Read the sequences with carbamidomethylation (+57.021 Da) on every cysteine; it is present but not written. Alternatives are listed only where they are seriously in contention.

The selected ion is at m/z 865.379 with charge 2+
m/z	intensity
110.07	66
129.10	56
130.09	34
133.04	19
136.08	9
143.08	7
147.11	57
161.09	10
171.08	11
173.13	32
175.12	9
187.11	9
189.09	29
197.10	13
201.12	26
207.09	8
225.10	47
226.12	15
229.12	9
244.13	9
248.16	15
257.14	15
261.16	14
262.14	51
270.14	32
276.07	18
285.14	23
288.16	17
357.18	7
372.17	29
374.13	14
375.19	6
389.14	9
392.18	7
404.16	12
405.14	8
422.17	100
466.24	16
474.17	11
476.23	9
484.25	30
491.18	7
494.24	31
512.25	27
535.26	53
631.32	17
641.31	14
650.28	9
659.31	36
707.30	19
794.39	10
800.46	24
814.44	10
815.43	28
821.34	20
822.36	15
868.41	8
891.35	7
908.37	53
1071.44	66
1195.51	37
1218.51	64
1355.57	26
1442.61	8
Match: TSVSHFYSNGDICDK (confidence 0.99)
Molecular formula: C73H108N20O27S
Calculated mass: 1728.7413 Da
Cleavages seen: 12 of 14
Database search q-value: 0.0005
Order taken from the database: T1-S2, S8-N9
Marked peaks:
* 147.11 = y1
* 262.14 = y2
* 422.17 = y3
* 535.26 = y4
* 650.28 = y5
* 707.30 = y6
* 908.37 = y8
* 1071.44 = y9
* 1218.51 = y10
* 1355.57 = y11
* 1442.61 = y12
* 189.09 = b2
* 288.16 = b3
* 375.19 = b4
* 512.25 = b5
* 659.31 = b6
* 1195.51 = b11
* 129.10 = y1-H2O
* 130.09 = y1-NH3
* 244.13 = y2-H2O
* 404.16 = y3-H2O
* 405.14 = y3-NH3
* 891.35 = y8-NH3
* 171.08 = b2-H2O
* 270.14 = b3-H2O
* 357.18 = b4-H2O
* 494.24 = b5-H2O
* 641.31 = b6-H2O
* 161.09 = a2
* 484.25 = a5
* 631.32 = a6
* 187.11 = internal SV
* 197.10 = internal SH-CO
* 201.12 = internal DI-CO
* 207.09 = internal SH-H2O
* 225.10 = internal SH
* 229.12 = internal DI
* 257.14 = internal HF-CO
* 276.07 = internal CD
* 285.14 = internal HF
* 372.17 = internal SHF
* 374.13 = internal SNGD
* 110.07 = immonium H
* 133.04 = immonium C(cam)
* 136.08 = immonium Y

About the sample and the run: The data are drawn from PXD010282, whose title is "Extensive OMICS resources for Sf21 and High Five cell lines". Species in the dataset: Spodoptera frugiperda and Trichoplusia ni. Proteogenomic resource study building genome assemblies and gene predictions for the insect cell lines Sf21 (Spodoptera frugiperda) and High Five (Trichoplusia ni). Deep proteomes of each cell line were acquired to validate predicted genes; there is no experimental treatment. Conditions of this sample: strain: Sf21; material: cells; extract: tryptic peptides, high pH reversed-phase prefractionated; method: MaxQuant Andromeda peak list, HCD FTMS. Digestion was done with trypsin. Charge deconvolution was applied to those fragments whose charge was readable.